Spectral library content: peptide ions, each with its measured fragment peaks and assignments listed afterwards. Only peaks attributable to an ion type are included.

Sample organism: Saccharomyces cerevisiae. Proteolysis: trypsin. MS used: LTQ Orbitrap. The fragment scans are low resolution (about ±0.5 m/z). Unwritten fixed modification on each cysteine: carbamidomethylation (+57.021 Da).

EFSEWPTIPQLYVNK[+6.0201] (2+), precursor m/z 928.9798
- 346.19 (22) b3-18
- 475.23 (31) b4-18
- 493.30 (27) b4
- 651.39 (43) a5
- 661.31 (189) b5-18
- 662.31 (43) b5-18+i
- 679.29 (205) b5
- 680.29 (27) b5+i
- 683.06 (93) y11^2
- 790.88 (32) y13^2
- 867.54 (970) y7
- 868.59 (160) y7+i
- 877.33 (30) b7
- 919.91 (31) precursor-18^2
- 962.49 (38) a8
- 972.44 (199) b8-18
- 973.53 (50) b8-18+i
- 980.55 (35) y8
- 990.46 (425) b8
- 991.59 (78) b8+i
- 1081.60 (30) y9
- 1160.73 (32) y10-18
- 1161.83 (15) y10-18+i
- 1178.68 (999) y10
- 1179.77 (212) y10+i
- 1364.86 (135) y11
- 1365.76 (37) y11+i
Estimated probability: 99%